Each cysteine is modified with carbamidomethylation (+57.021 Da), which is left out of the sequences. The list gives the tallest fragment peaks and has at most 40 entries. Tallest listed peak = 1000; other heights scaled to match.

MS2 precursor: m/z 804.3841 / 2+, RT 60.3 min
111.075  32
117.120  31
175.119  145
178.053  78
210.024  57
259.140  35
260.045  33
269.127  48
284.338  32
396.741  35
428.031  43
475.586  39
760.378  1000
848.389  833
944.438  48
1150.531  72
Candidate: ATERFQDPNCLTR (90%)
PTMs: only the fixed ones
Mass error: +0.9 ppm
Intensity explained: 81%
Bond coverage: 3 of 12
Protein: Uncharacterized protein (LtaPh_1311000, A0A640KBD2)
Location: 357-369
Taxon: Leishmania tarentolae
Precursor neutral mass: 1606.754 Da
Order taken from the database: A1-R4, F5-D7, P8-T12
Assignments: 760.378 y6, 848.389 b7, 175.119 y1, 1150.531 y9, 259.140 y2-17

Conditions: The study covers Leishmania tarentolae and Trypanosoma cruzi cruzi. Digested with trypsin. Instrument: Q Exactive, HCD.